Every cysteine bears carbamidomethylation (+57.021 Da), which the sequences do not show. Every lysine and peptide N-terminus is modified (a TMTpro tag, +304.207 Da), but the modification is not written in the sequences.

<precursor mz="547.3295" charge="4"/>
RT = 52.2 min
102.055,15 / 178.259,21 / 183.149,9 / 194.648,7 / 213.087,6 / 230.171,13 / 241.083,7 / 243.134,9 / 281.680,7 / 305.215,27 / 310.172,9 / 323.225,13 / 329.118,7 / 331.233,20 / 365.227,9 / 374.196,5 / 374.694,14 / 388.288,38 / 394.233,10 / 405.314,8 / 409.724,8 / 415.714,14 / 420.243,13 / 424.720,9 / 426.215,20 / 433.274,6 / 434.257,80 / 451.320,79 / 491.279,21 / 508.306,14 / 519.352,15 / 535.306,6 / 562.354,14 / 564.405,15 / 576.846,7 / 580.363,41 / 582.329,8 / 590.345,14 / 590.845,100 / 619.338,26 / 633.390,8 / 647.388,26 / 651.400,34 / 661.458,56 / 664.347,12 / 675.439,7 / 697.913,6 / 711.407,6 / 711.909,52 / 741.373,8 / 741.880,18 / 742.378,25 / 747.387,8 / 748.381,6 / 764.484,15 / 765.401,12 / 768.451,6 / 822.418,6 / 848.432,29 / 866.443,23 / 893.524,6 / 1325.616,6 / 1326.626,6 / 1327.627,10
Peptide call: DAQEKLELAEK (confident)
Theoretical neutral mass: 2185.2776 Da | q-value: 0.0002 | Order not fixed by the main ion series: none
Peak assignments:
m/z 102.06: imm E
m/z 281.68: y2-H2O++
m/z 305.22: tag ion
m/z 420.24: b1
m/z 451.32: y1
m/z 491.28: b2
m/z 562.35: y2-H2O
m/z 580.36: y2
m/z 582.33: b5-NH3++
m/z 590.85: b5++
m/z 619.34: b3
m/z 633.39: y3-H2O
m/z 647.39: b6++
m/z 651.40: y3
m/z 675.44: EKL internal
m/z 711.91: b7++
m/z 748.38: b4
m/z 764.48: y4
m/z 768.45: b8++
m/z 893.52: y5

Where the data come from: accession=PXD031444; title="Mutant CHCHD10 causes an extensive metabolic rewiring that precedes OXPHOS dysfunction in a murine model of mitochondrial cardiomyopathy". The biological material was derived from Mus musculus. Experimental condition: material: heart. Digested with trypsin. The spectra come from Orbitrap Fusion Lumos, and fragmentation was by HCD.